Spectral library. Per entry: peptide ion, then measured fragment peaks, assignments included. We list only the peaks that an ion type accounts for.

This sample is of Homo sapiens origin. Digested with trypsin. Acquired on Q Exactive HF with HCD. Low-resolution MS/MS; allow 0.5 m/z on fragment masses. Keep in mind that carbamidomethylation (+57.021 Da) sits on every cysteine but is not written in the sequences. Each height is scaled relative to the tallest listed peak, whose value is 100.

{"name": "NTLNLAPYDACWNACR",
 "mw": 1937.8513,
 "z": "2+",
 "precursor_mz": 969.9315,
 "moz": [175.07, 188.19, 198.16, 216.16, 311.20, 329.24, 335.16, 406.29, 425.26, 443.26, 520.23, 556.23, 610.25, 866.27, 937.34, 938.52, 1052.40, 1295.56, 1312.45, 1313.41, 1383.51, 1384.58],
 "RelativeIntensity": [11, 15, 12, 28, 17, 15, 8, 8, 8, 17, 8, 11, 8, 7, 60, 27, 12, 8, 100, 89, 33, 26],
 "ion": ["y1", "a2", "b2-18", "b2", "b3-18", "b3", "y2", "y3", "b4-18", "b4", "y4", "b5", "b6-17", "y6", "y7", "y7+i", "y8", "y10-17", "y10", "y10+i", "y11", "y11+i"]}
Estimated confidence: 99%

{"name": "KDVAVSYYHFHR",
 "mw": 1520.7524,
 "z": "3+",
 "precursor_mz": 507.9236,
 "moz": [120.19, 136.13, 175.13, 312.14, 442.11, 459.21, 505.49, 596.26, 1009.50, 1179.60],
 "RelativeIntensity": [19, 23, 100, 12, 10, 18, 16, 21, 18, 12],
 "ion": ["F immonium", "Y immonium", "y1", "y2", "y3-17", "y3", "y7^2", "y4", "y7", "y9"]}
Estimated confidence: 99%

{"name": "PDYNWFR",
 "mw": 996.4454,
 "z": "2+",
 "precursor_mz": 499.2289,
 "moz": [136.12, 157.18, 158.08, 159.07, 175.09, 185.14, 213.11, 305.17, 322.17, 376.19, 393.16, 508.22, 605.31, 622.31, 768.36, 785.38, 786.36, 883.36, 900.39, 901.40],
 "RelativeIntensity": [11, 5, 5, 14, 29, 34, 34, 10, 12, 5, 11, 17, 9, 27, 6, 74, 9, 7, 100, 13],
 "ion": ["Y immonium", "y1-18", "y1-17", "W immonium", "y1", "a2", "b2", "y2-17", "y2", "b3", "y5^2", "y3", "y4-17", "y4", "y5-17", "y5", "y5+i", "y6-17", "y6", "y6+i"]}
Estimated confidence: 99%

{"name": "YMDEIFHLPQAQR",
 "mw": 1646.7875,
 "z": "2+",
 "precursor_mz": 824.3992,
 "moz": [175.16, 267.13, 285.17, 295.09, 410.20, 425.16, 521.24, 539.19, 582.38, 599.30, 600.28, 652.35, 712.40, 815.63, 849.50, 996.52, 1109.62, 1353.76],
 "RelativeIntensity": [30, 40, 19, 17, 40, 13, 13, 32, 24, 100, 11, 12, 46, 15, 63, 59, 20, 14],
 "ion": ["y1", "a2", "y2-18", "b2", "b3", "y7^2", "b4-18", "b4", "y5-17", "y5", "y5+i", "b5", "y6", "parent-18^2", "y7", "y8", "y9", "y11"]}
Estimated confidence: 99%